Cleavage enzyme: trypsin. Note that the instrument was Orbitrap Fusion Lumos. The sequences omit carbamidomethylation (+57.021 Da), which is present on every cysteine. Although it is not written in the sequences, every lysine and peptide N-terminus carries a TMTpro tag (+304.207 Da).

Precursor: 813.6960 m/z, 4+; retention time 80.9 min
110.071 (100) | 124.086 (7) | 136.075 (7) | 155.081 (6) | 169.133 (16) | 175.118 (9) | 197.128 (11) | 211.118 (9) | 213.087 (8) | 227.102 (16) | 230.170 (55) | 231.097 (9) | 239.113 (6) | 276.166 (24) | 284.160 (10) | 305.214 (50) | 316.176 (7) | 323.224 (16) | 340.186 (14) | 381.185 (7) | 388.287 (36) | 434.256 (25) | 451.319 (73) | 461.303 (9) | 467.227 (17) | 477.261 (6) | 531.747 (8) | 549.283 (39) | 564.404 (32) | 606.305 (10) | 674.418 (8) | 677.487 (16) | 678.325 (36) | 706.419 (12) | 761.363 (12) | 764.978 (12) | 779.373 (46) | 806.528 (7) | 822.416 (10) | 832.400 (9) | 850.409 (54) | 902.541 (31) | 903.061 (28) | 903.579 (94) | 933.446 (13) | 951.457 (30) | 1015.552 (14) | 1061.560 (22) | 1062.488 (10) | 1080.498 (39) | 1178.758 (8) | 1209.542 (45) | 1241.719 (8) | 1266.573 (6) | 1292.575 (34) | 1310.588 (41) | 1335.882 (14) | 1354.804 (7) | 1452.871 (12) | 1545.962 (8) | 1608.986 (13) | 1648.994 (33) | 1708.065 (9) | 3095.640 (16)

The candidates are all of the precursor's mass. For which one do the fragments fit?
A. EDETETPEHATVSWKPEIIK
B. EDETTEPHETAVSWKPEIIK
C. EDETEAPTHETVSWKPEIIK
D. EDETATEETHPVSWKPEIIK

Candidate D: EDETATEETHPVSWKPEIIK.

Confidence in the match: confident
Fragment annotation: 110.071 imm. H | 169.133 internal-PV-28 | 197.128 internal-PV | 211.118 internal-TH-28 | 213.087 internal-ET-18 | 227.102 internal-PE | 231.097 internal-ET | 239.113 internal-TH | 284.160 internal-PVS | 305.214 cleaved tag | 340.186 internal-PEI | 434.256 b1 | 451.319 y1 | 549.283 b2 | 564.404 y2 | 677.487 y3 | 678.325 b3 | 706.419 internal-SWK | 761.363 b4-18 | 779.373 b4 | 806.528 y4 | 822.416 a5 | 832.400 b5-18 | 850.409 b5 | 902.541 internal-PVSWK | 903.061 y10(2+) | 903.579 y5 | 933.446 b6-18 | 951.457 b6 | 1062.488 b7-18 | 1080.498 b7 | 1209.542 b8 | 1292.575 b9-18 | 1310.588 b9 | 1335.882 y6 | 1608.986 y8 | 1708.065 y9